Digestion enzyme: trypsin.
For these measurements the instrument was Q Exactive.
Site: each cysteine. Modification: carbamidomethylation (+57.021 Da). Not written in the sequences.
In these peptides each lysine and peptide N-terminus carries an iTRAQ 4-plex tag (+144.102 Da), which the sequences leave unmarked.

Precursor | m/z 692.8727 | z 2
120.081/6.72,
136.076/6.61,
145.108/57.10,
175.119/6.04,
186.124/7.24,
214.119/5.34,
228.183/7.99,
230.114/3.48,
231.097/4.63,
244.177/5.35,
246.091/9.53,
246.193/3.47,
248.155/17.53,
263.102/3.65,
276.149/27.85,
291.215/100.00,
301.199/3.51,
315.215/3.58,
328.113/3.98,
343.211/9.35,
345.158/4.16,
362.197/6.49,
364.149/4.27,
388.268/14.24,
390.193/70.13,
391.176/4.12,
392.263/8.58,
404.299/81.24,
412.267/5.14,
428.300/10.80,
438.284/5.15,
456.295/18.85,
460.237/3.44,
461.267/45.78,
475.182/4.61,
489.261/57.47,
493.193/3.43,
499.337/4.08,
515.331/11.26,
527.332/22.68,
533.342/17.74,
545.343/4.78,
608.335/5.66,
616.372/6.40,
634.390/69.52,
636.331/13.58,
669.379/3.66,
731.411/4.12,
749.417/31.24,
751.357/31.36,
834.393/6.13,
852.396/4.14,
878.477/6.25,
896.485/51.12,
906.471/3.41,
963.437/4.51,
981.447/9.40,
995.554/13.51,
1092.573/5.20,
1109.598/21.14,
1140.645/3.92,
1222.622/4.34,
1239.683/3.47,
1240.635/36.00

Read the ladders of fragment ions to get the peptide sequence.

Precursor neutral mass is 1383.731 Da (m/z 692.8727, charge state 2+).

Starting from water plus a proton (19.018), the y series reads from the C-terminus:
y1 291.215: +272.197 = K(+144.10)
y2 404.299: +113.084 = L/I
y3 533.342: +129.043 = E
y4 634.390: +101.048 = T
y5 749.417: +115.027 = D
y6 896.485: +147.068 = F
y7 995.554: +99.069 = V
y8 1109.598: +114.044 = N
Whole peptide (MH+) minus the last y ion: 275.14 = M with the terminal +144.10

Reading the b ions from the N-terminus, with a proton (1.007) as the start:
b1 276.149: +275.142 = M with the terminal +144.10
b2 390.193: +114.044 = N
b3 489.261: +99.068 = V
b4 636.331: +147.070 = F
b5 751.357: +115.026 = D
b7 981.447: +230.090 = a gap that could be E + T, or M + V
Delta mass, final b ion to full peptide (MH+ minus water): 385.28 = a gap that could be K(+144.10) + L/I

The matched peptide reads MNVFDTELK and has a calculated mass of 1383.731 Da. The mass differences alone cannot distinguish L from I.

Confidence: firm, 99%
Labelled peaks:
mz,ion
120.081,Imm-F
145.108,tag ion
186.124,int NV-28
214.119,int NV
231.097,int TE
248.155,a1
263.102,int FD
276.149,b1
291.215,y1
362.197,a2
364.149,int FDT
390.193,b2
404.299,y2
461.267,a3
489.261,b3
493.193,int FDTE
515.331,y3-18
533.342,y3
608.335,a4
634.390,y4
636.331,b4
731.411,y5-18
749.417,y5
751.357,b5
834.393,b6-18
878.477,y6-18
896.485,y6
963.437,b7-18
981.447,b7
995.554,y7
1092.573,y8-17
1109.598,y8